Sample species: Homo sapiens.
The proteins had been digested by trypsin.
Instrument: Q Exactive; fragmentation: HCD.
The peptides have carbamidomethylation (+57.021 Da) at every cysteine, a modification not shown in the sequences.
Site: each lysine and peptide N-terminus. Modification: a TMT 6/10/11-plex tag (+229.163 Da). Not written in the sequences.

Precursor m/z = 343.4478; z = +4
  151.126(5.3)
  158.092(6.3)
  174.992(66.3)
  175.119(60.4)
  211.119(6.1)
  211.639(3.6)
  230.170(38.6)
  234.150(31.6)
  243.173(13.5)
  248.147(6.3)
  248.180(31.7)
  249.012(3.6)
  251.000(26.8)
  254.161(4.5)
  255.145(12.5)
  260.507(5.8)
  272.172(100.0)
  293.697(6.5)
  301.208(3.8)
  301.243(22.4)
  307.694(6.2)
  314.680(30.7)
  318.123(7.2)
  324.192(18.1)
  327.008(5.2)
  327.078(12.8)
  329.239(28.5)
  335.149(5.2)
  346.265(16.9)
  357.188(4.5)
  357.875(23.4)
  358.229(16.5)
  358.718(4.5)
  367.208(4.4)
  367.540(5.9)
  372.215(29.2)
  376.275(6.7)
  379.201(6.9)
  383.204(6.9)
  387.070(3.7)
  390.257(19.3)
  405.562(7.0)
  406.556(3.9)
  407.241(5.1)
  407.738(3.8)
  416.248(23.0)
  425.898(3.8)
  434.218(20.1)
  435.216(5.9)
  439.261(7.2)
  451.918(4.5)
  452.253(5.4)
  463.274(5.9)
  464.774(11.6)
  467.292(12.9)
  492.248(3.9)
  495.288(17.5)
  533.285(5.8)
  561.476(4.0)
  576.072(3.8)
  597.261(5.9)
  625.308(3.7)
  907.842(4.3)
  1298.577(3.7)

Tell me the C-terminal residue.
Arginine, symbol R.

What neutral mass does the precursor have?
The expression (m/z − 1.00728) × 4 evaluates to 1369.762 Da.

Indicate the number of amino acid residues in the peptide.
The peptide is 9 residues long.

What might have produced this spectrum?
VREEAREPR
Est. probability: 99%

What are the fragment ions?
272.172 = y2, 175.119 = y1, 230.170 = whole tag, 314.680 = y5 2+, 372.215 = b4 2+, 329.239 = b1, 301.243 = a1, 324.192 = b6 3+, 243.173 = b2 2+, 255.145 = y2-NH3, 383.204 = y3-H2O, 379.201 = y6 2+, 158.092 = y1-NH3, 307.694 = b3 2+, 367.540 = b7 3+ iso1, 357.188 = internal-EAR, 254.161 = y2-H2O, 367.208 = b7 3+, 407.738 = b5 2+

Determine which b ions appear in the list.
b1, b2, b3, b4, b5, b6 and b7.

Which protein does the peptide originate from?
TPR and ankyrin repeat-containing protein 1 (TRANK1, O15050), residues 2703 to 2711.

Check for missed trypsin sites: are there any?
2, after R2 and R6.